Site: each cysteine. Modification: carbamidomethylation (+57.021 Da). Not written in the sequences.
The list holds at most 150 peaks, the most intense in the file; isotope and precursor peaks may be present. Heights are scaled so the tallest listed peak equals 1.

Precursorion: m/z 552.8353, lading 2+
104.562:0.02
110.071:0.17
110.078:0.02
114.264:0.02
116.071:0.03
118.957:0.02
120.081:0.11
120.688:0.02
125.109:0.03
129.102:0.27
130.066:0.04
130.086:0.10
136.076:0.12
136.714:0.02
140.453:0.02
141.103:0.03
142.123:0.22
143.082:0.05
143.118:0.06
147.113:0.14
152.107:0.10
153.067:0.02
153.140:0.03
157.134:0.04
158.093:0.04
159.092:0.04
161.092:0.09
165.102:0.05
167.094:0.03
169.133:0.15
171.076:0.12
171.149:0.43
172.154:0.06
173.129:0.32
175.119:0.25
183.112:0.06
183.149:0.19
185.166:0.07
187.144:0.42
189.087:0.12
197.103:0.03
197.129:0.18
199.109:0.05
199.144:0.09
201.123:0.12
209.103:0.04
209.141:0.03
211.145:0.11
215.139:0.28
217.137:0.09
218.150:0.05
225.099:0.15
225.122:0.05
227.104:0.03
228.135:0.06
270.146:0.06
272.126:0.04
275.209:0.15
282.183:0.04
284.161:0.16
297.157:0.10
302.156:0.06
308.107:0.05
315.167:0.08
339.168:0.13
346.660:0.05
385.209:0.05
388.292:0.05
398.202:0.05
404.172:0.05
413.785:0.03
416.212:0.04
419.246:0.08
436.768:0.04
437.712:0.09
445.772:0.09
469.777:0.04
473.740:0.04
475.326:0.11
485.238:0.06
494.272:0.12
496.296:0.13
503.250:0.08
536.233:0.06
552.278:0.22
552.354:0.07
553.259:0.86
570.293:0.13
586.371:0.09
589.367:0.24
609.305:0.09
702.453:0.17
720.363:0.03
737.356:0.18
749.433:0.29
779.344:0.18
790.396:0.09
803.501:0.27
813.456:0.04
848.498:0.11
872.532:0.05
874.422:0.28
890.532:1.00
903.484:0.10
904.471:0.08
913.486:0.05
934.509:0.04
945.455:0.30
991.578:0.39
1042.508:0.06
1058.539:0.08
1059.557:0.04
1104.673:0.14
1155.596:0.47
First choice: LTSTINSIKK (secure)
Mods: none | Monoisotopic mass: 1103.6550 Da | Matched intensity: 33% | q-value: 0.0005 | Neutral mass: 1103.656 Da | Specificity: one end was not made by the enzyme | Order taken from the database: none
Matched peaks: 890.532 is y8, 187.144 is a2, 991.578 is y9, 215.139 is b2, 129.102 is y1-H2O, 803.501 is y7, 589.367 is y5, 197.129 is b2-H2O, 702.453 is y6, 284.161 is b3-H2O, 275.209 is y2, 147.113 is y1, 496.296 is y9 2+, 475.326 is y4, 297.157 is int INS-H2O, 130.086 is y1-NH3, 445.772 is y8 2+, 315.167 is int INS, 385.209 is b4-H2O, 872.532 is y8-H2O, 388.292 is y3, 436.768 is y8-H2O 2+, 416.212 is int STIN

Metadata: The study's record names Homo sapiens and Mus musculus. Sample details: material: testis lysate; treatment: anti-WSB2 pull-down. Protease: trypsin. The mass spectrometer used for acquisition was Orbitrap Fusion Lumos. Where isotope peaks gave a fragment's charge, it was converted to its singly charged m/z.